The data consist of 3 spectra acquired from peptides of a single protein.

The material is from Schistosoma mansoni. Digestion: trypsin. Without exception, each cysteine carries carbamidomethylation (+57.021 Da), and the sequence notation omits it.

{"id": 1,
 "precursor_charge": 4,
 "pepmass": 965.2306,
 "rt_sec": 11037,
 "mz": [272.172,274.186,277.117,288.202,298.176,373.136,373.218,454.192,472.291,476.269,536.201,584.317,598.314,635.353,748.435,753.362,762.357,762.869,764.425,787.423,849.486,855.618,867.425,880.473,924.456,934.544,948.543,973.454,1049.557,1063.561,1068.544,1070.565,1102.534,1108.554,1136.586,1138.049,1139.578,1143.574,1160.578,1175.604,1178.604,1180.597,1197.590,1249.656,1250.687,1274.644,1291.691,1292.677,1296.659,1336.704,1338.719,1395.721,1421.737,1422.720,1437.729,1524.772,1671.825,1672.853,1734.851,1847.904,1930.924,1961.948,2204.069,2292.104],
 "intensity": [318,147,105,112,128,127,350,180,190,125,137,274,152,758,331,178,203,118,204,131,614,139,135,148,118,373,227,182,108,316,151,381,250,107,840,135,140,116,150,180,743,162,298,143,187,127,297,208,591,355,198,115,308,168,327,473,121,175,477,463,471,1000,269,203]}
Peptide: KTPYGSQLNFHYSPINNLESFELDDVTIYVTPR
Estimated probability: 99%
Alternative assignments: none close
Annotation: b17 1961.95, b10 1136.59, y5 635.35, y10 1178.60, y7 849.49, b30-NH3(2+) 1734.85, b16 1847.90, y3 373.22, y6 748.44, y2 272.17, y9 1063.56, y11 1291.69, b19 2204.07, b19(2+) 1102.53, y8 948.54, b13(2+) 762.36, y4 472.29, b13-H2O(2+) 753.36, y10-H2O 1160.58, b15(2+) 867.43, int. SPI 298.18, y11-NH3 1274.64, b16(2+) 924.46, int. FE 277.12

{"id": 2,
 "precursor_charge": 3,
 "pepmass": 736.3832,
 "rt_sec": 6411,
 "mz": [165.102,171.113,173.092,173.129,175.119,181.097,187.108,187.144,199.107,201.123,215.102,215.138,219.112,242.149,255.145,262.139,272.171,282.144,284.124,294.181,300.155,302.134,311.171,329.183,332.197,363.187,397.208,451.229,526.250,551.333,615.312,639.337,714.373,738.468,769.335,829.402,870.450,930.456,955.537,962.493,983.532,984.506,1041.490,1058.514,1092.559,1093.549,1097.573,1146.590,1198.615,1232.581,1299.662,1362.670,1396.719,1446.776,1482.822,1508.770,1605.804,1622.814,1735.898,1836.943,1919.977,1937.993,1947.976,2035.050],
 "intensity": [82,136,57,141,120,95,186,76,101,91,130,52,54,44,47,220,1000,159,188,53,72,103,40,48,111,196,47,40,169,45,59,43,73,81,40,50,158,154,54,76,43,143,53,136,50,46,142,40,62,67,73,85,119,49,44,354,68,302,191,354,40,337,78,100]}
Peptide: ATPTTINPYRPELNIYTDK
Estimated probability: 99%
Alternative assignments: none close
Annotation: y12 1508.77, y15 1836.94, y16 1937.99, y13 1622.81, y2 262.14, y3 363.19, y14 1735.90, y4 526.25, int. TPT-H2O 282.14, b10-H2O 1097.57, y17 2035.05, int. TPT 300.16, b2 173.09, y9 1092.56, int. TIN 329.18, a3 242.15, y5 639.34, y16-H2O 1919.98, int. TIN-H2O 311.17

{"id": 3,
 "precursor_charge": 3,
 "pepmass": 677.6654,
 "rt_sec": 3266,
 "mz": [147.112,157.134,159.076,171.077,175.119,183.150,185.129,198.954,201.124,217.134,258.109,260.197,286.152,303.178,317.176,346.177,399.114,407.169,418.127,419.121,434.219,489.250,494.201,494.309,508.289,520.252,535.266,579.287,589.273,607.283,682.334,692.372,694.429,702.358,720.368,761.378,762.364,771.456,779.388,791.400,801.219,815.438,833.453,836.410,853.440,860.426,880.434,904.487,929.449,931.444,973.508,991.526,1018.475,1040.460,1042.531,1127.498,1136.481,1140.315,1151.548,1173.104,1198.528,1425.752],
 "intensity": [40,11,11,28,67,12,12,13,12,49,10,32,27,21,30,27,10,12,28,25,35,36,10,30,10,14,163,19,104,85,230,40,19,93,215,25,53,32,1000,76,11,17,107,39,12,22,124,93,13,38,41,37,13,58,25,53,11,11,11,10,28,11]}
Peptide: LPDGHSIIASCTPFTMQR
Estimated probability: 99%
Alternative assignments: none close
Annotation: y6 779.39, y5 682.33, b7 720.37, y4 535.27, y7 880.43, b8 833.45, b6-H2O 589.27, b9 904.49, b7-H2O 702.36, b6 607.28, y1 175.12, y8 1040.46, y6-NH3 762.36, y9 1127.50, b10-H2O 973.51, a7 692.37, b10 991.53, y3 434.22, y10 1198.53, int. TPF 346.18, y2-NH3 286.15, y6-H2O 761.38, y2 303.18, a6 579.29, b8-H2O 815.44, b5 520.25, int. PDGH 407.17, int. SI 201.12, int. IA 185.13, a2 183.15, b11 1151.55, int. IA-CO 157.13, int. AS 159.08, int. PDGHS 494.20

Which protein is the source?
Gynecophoral canal protein (A0A3Q0KVH0).

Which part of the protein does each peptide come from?
LPDGHSIIASCTPFTMQR (57-74), KTPYGSQLNFHYSPINNLESFELDDVTIYVTPR (499-531), ATPTTINPYRPELNIYTDK (589-607).

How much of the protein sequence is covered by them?
70 out of 760 residues (9%).